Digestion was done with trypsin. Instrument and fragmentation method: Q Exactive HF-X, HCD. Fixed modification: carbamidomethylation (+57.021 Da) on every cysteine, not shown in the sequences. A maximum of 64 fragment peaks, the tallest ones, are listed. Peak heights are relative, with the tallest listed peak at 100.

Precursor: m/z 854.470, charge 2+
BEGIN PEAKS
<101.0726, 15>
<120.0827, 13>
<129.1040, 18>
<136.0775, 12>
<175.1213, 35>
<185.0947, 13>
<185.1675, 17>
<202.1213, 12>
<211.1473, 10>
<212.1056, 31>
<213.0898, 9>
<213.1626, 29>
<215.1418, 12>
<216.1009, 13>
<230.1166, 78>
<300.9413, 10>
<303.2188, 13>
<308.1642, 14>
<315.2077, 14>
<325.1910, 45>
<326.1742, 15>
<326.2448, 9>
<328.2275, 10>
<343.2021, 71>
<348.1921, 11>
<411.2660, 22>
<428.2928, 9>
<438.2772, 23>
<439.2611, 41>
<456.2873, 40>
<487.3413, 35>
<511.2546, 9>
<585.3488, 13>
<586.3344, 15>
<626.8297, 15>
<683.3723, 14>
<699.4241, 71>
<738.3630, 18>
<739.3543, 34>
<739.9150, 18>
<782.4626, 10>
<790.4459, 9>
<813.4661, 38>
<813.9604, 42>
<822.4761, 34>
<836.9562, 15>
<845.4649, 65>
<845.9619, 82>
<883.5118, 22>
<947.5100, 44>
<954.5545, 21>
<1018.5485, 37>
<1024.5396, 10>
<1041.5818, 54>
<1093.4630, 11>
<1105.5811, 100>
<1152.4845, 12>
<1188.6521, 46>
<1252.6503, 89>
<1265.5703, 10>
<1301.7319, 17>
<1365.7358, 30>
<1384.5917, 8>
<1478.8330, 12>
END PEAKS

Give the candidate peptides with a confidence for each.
{"QTLLFSATM(ox)PDAIKR": "firm, 99%"}

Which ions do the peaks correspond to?
- y10, 1105.5811
- y11, 1252.6503
- prec-NH3++, 845.9619
- b2, 230.1166
- y6, 699.4241
- b3, 343.2021
- prec-H2O++, 845.4649
- y10-CH4SO, 1041.5818
- y11-CH4SO, 1188.6521
- b3-H2O, 325.1910
- y8, 947.5100
- b4-NH3, 439.2611
- b4, 456.2873
- y9, 1018.5485
- y4, 487.3413
- y1, 175.1213
- prec-CH4SO++, 822.4761
- b2-H2O, 212.1056
- y12, 1365.7358
- b4-H2O, 438.2772
- y8-CH4SO, 883.5118
- y9-CH4SO, 954.5545
- y13++, 739.9150
- y12-CH4SO, 1301.7319
- b5-NH3, 586.3344
- a1, 101.0726
- b3-NH3, 326.1742
- y11++, 626.8297
- a3, 315.2077
- y12++, 683.3723
- y2, 303.2188
- F immonium, 120.0827
- b5-H2O, 585.3488
- y13, 1478.8330
- internal TL, 215.1418
- a2, 202.1213
- internal TLL, 328.2275
- y7-CH4SO, 782.4626
- b2-NH3, 213.0898
- a4, 428.2928
- y14++, 790.4459

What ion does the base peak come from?
The ion y10 accounts for m/z 1105.5811: the last 10 residues (SATMPDAIKR), charge 1+.

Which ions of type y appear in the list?
y1, y2, y4, y6, y8, y9, y10, y11, y12, y13 and y14.

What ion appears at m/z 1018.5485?
The ion y9 gives the peak at m/z 1018.5485; it corresponds to the last 9 residues (ATMPDAIKR), charge 1+.